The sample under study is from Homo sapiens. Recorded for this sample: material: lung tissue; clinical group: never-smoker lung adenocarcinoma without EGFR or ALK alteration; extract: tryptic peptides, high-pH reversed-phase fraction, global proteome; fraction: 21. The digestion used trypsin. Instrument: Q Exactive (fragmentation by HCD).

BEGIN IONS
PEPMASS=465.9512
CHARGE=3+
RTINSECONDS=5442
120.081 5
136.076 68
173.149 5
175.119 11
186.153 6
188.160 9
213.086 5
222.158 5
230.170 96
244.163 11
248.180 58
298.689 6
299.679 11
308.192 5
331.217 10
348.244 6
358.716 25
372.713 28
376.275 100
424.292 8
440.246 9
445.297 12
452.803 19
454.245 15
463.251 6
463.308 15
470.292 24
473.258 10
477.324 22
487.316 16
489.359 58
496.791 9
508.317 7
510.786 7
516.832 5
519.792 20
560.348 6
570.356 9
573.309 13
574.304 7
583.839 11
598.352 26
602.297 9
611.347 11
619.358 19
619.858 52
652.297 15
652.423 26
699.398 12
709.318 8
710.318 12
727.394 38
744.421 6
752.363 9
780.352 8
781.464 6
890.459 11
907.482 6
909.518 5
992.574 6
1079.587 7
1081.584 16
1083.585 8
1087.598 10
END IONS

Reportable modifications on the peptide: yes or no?
Yep: a TMT 6/10/11-plex tag on the N-terminus and a TMT 6/10/11-plex tag on K7.

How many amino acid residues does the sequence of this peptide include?
7 residues long.

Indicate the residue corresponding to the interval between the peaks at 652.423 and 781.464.
Subtraction gives 129.041, which matches the residue mass of glutamate (E) (129.043).

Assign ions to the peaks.
136.076 immonium Y, 230.170 tag ion, 244.163 b(2)++, 299.679 b(3)-NH3++, 308.192 b(3)++, 331.217 b(1), 372.713 b(4)++, 376.275 y(1), 454.245 b(5)++, 470.292 b(2)-NH3, 487.316 b(2), 489.359 y(2), 510.786 b(6)++, 598.352 b(3)-NH3, 652.423 y(3), 727.394 b(4)-NH3, 744.421 b(4), 781.464 y(4), 890.459 b(5)-NH3, 907.482 b(5), 909.518 y(5)

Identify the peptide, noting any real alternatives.
(tmt)-TRQEYLK(tmt), 99%